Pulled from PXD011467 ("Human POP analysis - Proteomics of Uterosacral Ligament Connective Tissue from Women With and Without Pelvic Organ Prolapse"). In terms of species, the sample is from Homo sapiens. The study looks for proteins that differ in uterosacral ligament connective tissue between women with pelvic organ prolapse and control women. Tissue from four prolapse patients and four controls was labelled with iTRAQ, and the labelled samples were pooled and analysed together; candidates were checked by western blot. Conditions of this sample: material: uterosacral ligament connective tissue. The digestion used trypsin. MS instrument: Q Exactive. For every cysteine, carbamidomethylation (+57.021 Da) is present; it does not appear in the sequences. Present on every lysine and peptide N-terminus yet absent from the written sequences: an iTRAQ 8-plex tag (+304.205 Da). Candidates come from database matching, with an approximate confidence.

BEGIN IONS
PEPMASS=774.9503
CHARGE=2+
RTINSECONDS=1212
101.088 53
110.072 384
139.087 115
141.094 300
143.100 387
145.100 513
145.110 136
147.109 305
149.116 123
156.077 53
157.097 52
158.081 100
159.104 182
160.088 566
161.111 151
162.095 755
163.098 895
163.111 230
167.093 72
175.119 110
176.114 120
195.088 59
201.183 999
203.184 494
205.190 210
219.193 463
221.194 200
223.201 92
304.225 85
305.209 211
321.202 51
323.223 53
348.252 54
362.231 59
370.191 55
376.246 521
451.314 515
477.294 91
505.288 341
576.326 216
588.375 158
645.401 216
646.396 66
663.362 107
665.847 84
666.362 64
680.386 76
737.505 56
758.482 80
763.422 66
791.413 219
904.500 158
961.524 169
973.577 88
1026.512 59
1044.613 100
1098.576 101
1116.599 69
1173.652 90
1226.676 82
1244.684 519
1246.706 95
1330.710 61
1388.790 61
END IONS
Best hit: AEASQLGHK
Match confidence: very high
Mods: only the fixed ones | Formula: C53[13C]14H113N19[15N]2O20 | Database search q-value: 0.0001 | Source protein: Talin-1 (TLN1, Q9Y490) | Location: 1722-1730 | Protein's organism: Homo sapiens | Order not shown by the fragments: none
Assigned peaks: 451.314 y_1+ | 588.375 y_2+ | 645.401 y_3+ | 758.482 y_4+ | 973.577 y_6+ | 1044.613 y_7+ | 1173.652 y_8+ | 376.246 b_1+ | 505.288 b_2+ | 576.326 b_3+ | 663.362 b_4+ | 791.413 b_5+ | 904.500 b_6+ | 961.524 b_7+ | 1098.576 b_8+ | 348.252 a_1+ | 477.294 a_2+ | 763.422 a_5+ | 110.072 Imm-H | 305.209 tag ion